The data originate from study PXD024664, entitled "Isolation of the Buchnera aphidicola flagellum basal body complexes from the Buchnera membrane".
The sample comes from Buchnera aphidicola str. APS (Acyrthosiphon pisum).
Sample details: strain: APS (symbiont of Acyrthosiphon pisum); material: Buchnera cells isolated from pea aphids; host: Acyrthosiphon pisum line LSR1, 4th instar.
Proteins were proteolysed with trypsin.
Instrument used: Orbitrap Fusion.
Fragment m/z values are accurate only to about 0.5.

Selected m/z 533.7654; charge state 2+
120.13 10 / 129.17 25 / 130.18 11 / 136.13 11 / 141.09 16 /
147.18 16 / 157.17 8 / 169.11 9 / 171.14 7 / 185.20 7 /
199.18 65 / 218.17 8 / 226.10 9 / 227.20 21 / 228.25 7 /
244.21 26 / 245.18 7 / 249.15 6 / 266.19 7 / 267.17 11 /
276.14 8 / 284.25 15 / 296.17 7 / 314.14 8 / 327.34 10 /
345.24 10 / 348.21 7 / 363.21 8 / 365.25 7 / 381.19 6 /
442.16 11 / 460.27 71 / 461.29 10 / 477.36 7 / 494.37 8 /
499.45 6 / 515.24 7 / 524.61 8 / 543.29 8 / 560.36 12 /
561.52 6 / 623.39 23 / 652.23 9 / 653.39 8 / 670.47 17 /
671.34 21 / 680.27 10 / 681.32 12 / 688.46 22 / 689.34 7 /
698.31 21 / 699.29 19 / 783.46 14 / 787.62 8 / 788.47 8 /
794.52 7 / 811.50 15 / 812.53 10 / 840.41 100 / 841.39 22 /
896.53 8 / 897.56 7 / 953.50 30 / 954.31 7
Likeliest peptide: ILGC[Carbamidomethyl]YPSEK
Chance of being right: 99%
Runners-up: none in contention
Theoretical neutral mass: 1065.5165 Da
Mass error: -0.2 ppm
Explained intensity: 51%
Backbone bonds with an ion: 8 of 8
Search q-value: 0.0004
From protein: Bifunctional chorismate mutase/prephenate dehydratase (pheA, P57472)
Order taken from the database: none
Identified fragments:
* 147.18 = y1
* 276.14 = y2
* 363.21 = y3
* 460.27 = y4
* 623.39 = y5
* 783.46 = y6
* 840.41 = y7
* 953.50 = y8
* 477.36 = y8 2+
* 227.20 = b2
* 284.25 = b3
* 129.17 = y1-H2O
* 345.24 = y3-H2O
* 266.19 = b3-H2O
* 199.18 = a2
* 136.13 = imm(Y)
* 461.29 = y4 isotope
* 841.39 = y7 isotope
* 954.31 = y8 isotope